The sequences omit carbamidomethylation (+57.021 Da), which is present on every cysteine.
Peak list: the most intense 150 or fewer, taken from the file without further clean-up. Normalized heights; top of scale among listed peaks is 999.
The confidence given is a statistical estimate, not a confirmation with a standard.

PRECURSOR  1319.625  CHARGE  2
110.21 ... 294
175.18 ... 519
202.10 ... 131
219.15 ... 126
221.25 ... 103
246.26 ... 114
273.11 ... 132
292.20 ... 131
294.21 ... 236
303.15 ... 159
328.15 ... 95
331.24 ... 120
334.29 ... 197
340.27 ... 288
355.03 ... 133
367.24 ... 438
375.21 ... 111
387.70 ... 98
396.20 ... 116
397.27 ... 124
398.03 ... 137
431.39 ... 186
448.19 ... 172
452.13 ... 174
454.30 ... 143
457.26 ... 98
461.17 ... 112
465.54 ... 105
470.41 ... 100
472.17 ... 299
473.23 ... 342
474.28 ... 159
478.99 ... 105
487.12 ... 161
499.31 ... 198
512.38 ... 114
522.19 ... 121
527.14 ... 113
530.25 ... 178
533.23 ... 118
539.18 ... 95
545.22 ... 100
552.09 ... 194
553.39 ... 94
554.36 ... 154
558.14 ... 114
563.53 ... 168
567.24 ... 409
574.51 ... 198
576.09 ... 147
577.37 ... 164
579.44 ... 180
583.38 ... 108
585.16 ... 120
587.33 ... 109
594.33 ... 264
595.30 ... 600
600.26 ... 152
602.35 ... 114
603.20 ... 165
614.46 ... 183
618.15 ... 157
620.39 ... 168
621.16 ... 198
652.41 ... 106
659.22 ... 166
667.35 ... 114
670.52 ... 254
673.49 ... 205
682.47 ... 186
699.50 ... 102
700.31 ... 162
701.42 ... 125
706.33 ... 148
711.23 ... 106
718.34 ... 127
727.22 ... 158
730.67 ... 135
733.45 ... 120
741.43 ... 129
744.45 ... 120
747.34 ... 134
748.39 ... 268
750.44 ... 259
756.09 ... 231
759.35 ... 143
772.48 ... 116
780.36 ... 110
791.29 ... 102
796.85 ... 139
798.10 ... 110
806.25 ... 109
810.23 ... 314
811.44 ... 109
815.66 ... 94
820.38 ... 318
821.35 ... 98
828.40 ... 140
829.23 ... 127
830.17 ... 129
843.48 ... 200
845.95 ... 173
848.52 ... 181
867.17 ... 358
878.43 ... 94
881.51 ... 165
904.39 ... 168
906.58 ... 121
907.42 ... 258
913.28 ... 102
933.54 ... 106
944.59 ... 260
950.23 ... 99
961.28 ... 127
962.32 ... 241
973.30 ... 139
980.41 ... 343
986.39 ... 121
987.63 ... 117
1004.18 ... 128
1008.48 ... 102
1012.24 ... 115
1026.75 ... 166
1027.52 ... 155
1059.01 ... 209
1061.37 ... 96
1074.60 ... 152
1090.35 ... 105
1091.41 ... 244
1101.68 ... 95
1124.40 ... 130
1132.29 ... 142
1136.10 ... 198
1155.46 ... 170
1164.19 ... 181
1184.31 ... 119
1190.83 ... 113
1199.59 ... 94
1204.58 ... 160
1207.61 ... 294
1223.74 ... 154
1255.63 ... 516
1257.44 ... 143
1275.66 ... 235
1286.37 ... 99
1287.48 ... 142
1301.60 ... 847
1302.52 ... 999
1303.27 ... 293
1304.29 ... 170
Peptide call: FVGPGHSQGINLYLM(+15.99)TSPEYHM(+15.99)K (very high)
Mods: oxidation on M15 and oxidation on M22 | Molecular formula: C118H176N30O35S2 | Theoretical neutral mass: 2637.2356 Da | Intensity explained: 14% | Cleavages seen: 10 of 22 | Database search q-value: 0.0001 | Observed mass: 2637.235 Da | Stretches of unproven order: F1-H6, S7-Q8, G9-I10, N11-L12, Y13-L14, P18-E19, Y20-H21, M22-K23
Labelled peaks:
294.21	y2
594.33	y4
820.38	y6
907.42	y7
1008.48	y8
1155.46	y9
595.30	b6
810.23	b8
980.41	b10
1207.61	b12
706.33	y5-NH3
219.15	a2
567.24	a6
821.35	y6 13C

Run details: Organism: Salmonella phage SPN3US. The sample: material: cells; medium: M9CA medium with glucose. The peptides come from proteins digested with trypsin. Instrument: Orbitrap Fusion Lumos. The fragment scans are low resolution (about ±0.5 m/z).